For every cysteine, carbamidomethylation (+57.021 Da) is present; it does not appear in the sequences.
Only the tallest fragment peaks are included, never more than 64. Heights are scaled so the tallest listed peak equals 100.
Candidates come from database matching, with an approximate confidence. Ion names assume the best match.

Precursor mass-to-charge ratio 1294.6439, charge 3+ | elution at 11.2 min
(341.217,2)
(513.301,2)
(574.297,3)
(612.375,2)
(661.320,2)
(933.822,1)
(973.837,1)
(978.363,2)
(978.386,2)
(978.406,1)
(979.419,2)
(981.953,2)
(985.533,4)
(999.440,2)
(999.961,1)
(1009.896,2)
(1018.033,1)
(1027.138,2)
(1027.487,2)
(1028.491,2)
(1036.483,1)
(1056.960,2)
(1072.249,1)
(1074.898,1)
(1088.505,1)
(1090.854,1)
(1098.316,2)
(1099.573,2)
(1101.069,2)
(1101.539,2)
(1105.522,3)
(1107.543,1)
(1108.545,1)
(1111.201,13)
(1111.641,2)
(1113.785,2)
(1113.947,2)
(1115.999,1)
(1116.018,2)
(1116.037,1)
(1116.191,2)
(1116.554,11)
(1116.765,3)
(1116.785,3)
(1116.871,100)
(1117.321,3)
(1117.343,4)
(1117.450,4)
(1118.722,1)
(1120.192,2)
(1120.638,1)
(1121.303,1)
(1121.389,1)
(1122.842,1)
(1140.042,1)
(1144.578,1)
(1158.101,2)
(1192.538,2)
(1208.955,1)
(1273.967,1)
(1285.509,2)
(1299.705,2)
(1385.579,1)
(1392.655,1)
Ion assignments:
ion	m/z
y5+	574.297
y6+	661.320
y9+	978.406
y11+	1285.509
y18++	999.440
b4+	341.217
b6+	513.301
b7+	612.375
b11+	985.533
Matches:
  GIAVTAVNSTALADTINSAIEQGISVVCFDSDSPTSNR selected as M+1 (confidence 45%)
  GIAVTAVNSTALADTIN(deam)SAIEQGISVVCFDSDSPTSNR (confidence 10%)
The 1 Da shift has two readings: isotope or deamidation.
Observed mass: 3880.910 Da (M+1 peak)

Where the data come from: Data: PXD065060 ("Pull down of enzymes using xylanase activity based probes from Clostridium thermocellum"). Sampled organism(s): Acetivibrio thermocellus DSM 2360. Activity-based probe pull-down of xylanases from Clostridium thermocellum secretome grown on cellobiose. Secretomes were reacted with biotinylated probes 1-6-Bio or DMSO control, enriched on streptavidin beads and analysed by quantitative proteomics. The sample: strain: DSM 2360; material: secretome; medium: MTC medium with cellobiose. The digestion used trypsin. The data come from timsTOF HT.